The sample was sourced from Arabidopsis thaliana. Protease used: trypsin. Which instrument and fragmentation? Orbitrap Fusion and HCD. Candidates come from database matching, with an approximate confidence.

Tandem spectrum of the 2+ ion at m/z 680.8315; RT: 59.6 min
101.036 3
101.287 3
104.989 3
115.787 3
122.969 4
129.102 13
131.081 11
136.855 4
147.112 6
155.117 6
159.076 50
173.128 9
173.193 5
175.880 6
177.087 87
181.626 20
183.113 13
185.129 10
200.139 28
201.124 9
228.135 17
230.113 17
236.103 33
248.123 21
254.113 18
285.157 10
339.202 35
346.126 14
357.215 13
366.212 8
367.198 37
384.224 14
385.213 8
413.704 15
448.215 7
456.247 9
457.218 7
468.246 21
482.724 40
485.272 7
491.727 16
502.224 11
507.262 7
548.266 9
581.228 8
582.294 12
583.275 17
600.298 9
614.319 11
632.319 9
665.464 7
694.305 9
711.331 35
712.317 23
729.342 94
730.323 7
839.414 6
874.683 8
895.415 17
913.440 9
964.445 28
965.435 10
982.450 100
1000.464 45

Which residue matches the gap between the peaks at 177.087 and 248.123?
The match is alanine (A): gap 71.036, residue mass 71.037.

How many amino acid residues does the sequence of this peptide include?
Residues: 14.

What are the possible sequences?
QVGVTDEPSSIASA
Probability: 99%

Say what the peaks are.
159.076 -> y2-18 | 173.128 -> int. VT-28 | 177.087 -> y2 | 183.113 -> int. VT-18 | 185.129 -> int. IA | 200.139 -> a2 | 201.124 -> int. VT | 228.135 -> b2 | 230.113 -> y3-18 | 248.123 -> y3 | 285.157 -> b3 | 346.126 -> int. TDE | 357.215 -> int. VGVT | 366.212 -> b4-18 | 367.198 -> b4-17 | 384.224 -> b4 | 456.247 -> int. PSSIA | 468.246 -> b5-17 | 485.272 -> b5 | 582.294 -> b6-18 | 583.275 -> b6-17 | 600.298 -> b6 | 614.319 -> y7-18 | 632.319 -> y7 | 711.331 -> b7-18 | 712.317 -> b7-17 | 729.342 -> b7 | 895.415 -> b9-18 | 982.450 -> b10-18 | 1000.464 -> b10

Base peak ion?
m/z 982.450, ion b10-18, the first 10 residues (QVGVTDEPSS), charge 1+ after loss of water.

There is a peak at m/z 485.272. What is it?
The peak at m/z 485.272 is assigned to b5, which represents the first 5 residues (QVGVT), charge 1+.